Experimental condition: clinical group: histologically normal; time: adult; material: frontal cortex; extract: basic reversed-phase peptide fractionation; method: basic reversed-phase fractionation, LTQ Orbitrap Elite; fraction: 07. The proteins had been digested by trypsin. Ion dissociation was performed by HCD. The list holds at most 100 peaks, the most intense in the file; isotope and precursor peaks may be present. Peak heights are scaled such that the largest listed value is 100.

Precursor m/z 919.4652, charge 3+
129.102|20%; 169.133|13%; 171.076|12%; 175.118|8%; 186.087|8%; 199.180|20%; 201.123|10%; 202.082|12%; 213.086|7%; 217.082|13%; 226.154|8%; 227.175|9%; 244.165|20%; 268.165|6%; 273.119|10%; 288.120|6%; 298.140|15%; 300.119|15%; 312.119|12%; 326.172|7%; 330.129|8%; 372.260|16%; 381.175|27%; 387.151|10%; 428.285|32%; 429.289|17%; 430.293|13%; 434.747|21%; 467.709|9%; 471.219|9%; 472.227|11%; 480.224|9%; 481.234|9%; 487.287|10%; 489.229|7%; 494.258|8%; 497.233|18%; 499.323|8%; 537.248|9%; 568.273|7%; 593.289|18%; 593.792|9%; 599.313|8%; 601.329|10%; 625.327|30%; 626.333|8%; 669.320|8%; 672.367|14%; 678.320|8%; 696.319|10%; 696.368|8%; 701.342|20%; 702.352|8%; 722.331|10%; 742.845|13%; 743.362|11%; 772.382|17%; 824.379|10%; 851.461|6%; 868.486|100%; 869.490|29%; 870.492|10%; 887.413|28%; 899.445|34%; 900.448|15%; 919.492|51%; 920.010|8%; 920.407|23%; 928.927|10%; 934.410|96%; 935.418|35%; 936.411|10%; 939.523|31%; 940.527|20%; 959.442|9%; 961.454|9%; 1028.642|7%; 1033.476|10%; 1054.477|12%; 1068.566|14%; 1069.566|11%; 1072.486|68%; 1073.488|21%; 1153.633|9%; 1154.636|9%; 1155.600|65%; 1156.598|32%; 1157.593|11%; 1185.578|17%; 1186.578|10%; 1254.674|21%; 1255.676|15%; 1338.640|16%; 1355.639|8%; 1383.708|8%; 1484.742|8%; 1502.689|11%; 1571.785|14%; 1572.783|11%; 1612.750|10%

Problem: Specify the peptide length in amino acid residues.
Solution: 27 amino acid residues.

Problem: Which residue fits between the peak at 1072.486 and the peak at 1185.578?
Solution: Between the peaks lies a gap of 113.092, matching leucine or isoleucine (L/I), for which the residue mass is 113.084.

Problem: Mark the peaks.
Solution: 129.102: y(1)-H2O | 186.087: int(GQ) | 201.123: int(IS) | 217.082: int(SE) | 226.154: y(2)-H2O | 244.165: y(2) | 268.165: int(APV) | 273.119: int(TNG) | 288.120: int(SEA) | 298.140: int(EAP) | 372.260: y(3) | 434.747: y(8)++ | 487.287: y(4) | 497.233: int(PVAND) | 593.289: b(12)++ | 593.792: b(12)++ isotope | 601.329: y(5) | 625.327: int(PVANDK) | 626.333: int(PVANDK) isotope | 672.367: y(6) | 678.320: b(14)-H2O++ | 742.845: b(15)-H2O++ | 851.461: y(8)-NH3 | 868.486: y(8) | 869.490: y(8) isotope | 870.492: y(8) 2nd isotope | 887.413: b(9) | 939.523: y(9) | 940.527: y(9) isotope | 1054.477: b(11)-H2O | 1068.566: y(10) | 1069.566: y(10) isotope | 1072.486: b(11) | 1073.488: b(11) isotope | 1155.600: y(11) | 1156.598: y(11) isotope | 1157.593: a(12) | 1185.578: b(12) | 1186.578: b(12) isotope | 1254.674: y(12) | 1255.676: y(12) isotope | 1355.639: b(14)-H2O | 1383.708: y(13) | 1484.742: y(14) | 1502.689: b(15) | 1571.785: y(15) | 1572.783: y(15) isotope

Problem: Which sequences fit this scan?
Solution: [Carbamyl]-ATNGSKVADGQISTEVSEAPVANDKPK
How sure: very strong

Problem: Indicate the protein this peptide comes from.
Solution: Sodium- and chloride-dependent GABA transporter 1 (SLC6A1, P30531), residues 2 to 28.

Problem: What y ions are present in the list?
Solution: y2, y3, y4, y5, y6, y8, y9, y10, y11, y12, y13, y14 and y15.